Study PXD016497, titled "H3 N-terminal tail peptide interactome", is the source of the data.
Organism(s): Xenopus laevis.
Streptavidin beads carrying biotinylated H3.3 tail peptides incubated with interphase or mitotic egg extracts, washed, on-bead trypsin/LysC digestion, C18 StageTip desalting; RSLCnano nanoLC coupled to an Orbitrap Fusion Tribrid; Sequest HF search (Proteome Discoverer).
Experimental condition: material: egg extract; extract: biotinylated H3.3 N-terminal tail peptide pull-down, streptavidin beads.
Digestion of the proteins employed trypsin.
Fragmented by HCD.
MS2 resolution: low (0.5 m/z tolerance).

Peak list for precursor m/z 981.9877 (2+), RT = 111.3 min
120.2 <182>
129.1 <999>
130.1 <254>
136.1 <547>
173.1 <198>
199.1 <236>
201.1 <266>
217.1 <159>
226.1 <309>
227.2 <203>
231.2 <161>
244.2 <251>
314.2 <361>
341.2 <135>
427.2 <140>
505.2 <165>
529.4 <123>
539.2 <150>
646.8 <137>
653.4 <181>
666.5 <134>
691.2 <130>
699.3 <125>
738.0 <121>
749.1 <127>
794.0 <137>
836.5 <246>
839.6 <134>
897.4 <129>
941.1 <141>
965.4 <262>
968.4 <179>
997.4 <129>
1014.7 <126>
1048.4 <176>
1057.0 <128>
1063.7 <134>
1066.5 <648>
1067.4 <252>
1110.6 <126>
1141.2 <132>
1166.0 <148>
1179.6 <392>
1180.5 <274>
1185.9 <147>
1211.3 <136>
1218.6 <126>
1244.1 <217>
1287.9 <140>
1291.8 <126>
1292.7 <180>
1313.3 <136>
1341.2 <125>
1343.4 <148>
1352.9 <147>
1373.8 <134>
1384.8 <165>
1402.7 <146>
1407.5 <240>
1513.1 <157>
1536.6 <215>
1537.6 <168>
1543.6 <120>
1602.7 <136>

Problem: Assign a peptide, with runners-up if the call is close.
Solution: SLLLEDLLTESEDMAQR
Estimated confidence: very high, 99%

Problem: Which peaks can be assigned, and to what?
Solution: 1066.5 (y9); 1179.6 (y10); 314.2 (b3); 1180.5 (y10 13C); 201.1 (b2); 965.4 (y8); 1067.4 (y9 13C); 836.5 (y7); 1536.6 (y13); 173.1 (a2); 653.4 (b6-H2O); 1292.7 (y11); 1537.6 (y13 13C); 505.2 (y4); 427.2 (b4); 646.8 (y11²⁺)

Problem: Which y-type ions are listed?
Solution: y4, y7, y8, y9, y10, y11 and y13.

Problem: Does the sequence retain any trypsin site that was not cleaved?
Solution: There are none.

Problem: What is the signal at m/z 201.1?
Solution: The peak at m/z 201.1 is the ion b2, which here means the first 2 residues (SL), charge 1+.

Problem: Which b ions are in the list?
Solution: b2, b3 and b4.